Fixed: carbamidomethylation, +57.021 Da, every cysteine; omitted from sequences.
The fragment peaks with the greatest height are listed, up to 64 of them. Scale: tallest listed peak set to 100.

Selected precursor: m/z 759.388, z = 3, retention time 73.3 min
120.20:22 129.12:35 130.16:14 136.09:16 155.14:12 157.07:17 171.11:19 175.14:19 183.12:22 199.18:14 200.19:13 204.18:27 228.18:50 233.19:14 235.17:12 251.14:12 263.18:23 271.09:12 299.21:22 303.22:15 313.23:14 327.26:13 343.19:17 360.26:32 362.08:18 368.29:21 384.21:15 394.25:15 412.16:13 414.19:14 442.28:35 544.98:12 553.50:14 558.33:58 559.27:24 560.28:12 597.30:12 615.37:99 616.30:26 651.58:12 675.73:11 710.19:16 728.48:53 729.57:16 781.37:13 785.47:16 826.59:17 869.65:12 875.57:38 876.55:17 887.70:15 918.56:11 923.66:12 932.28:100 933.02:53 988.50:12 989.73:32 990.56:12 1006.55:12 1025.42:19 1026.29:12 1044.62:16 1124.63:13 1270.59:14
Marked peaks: y2+ at 204.18; y3+ at 303.22; y4+ at 360.26; y6+ at 558.33; y7+ at 615.37; y8+ at 728.48; y9+ at 875.57; y10+ at 1006.55; y16++ at 826.59; y18++ at 932.28; y19++ at 989.73; b2+ at 129.12; b3+ at 228.18; b4+ at 299.21; b5+ at 414.19; b8+ at 781.37; b13+ at 1270.59; y4-NH3+ at 343.19; b12-H2O++ at 553.50; a7+ or y7-H2O+ at 597.30; imm F at 120.20; y6+ M+1 at 559.27; y7+ M+1 at 616.30; y8+ M+1 at 729.57; y9+ M+1 at 876.55
Shortlist: {"AGVADPNRPTGSFMFLGPTGVGK": "very strong"}
PTMs: none | Chemical formula: C101H158N28O30S | Calculated mass: 2275.1419 Da | Intensity explained: 55% | Bond coverage: 14 of 22 | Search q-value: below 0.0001 | Observed mass: 2275.142 Da

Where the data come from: Sample organism: Mycolicibacterium smegmatis. Sample conditions: material: whole cells; medium: Middlebrook 7H9; time: mid-exponential phase (OD600 0.8); genotype: nagA deletion mutant. The protease here was trypsin. Data were collected on Orbitrap Fusion. Fragment m/z values are accurate only to about 0.5.